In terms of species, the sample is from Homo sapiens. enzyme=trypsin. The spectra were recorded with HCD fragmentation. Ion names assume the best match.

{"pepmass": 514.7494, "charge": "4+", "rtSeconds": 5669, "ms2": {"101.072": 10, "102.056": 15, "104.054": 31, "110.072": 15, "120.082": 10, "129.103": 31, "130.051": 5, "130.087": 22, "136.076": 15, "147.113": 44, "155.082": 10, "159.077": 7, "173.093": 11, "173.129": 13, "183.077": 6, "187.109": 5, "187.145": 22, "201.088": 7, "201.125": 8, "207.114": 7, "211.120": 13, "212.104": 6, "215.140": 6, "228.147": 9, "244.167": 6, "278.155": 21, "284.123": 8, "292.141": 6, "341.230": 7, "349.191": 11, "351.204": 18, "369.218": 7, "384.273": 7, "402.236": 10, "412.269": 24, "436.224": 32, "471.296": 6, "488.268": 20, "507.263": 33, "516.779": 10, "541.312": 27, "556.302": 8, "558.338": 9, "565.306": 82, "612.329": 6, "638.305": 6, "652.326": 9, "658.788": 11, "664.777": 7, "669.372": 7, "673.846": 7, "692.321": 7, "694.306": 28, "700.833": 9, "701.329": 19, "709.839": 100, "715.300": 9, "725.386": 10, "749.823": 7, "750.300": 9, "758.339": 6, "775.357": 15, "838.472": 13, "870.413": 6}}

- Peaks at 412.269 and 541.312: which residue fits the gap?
  Measured gap 129.043 versus residue mass 129.043: a match to glutamate (E).

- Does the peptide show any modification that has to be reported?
  Modifications to report: none.

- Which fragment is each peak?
  immonium Q	101.072
immonium E	102.056
immonium M	104.054
y(1)-H2O	129.103
y(1)-NH3	130.087
immonium Y	136.076
y(1)	147.113
int AS	159.077
int AE-CO	173.093
int AE-H2O	183.077
int AE	201.088
b(2)-NH3	211.120
b(2)	228.147
y(2)	278.155
b(3)	341.230
y(3)	349.191
a(4)	384.273
b(4)	412.269
y(4)	436.224
y(5)	507.263
b(5)	541.312
y(6)	638.305
b(11)²⁺	652.326
y(11)²⁺	658.788
b(6)	669.372
y(12)²⁺	694.306
b(12)-H2O²⁺	700.833
b(12)-NH3²⁺	701.329
b(12)²⁺	709.839
y(13)-NH3²⁺	749.823
y(13)²⁺	758.339
b(13)²⁺	775.357

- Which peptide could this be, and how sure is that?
  ARLAEQAERYDDMASAMK
Estimated confidence: 99%

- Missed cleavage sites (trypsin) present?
  2, namely after R2 and R9.

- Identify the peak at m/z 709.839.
  The peak at m/z 709.839 is assigned to b(12)²⁺, which represents the first 12 residues (ARLAEQAERYDD), charge 2+.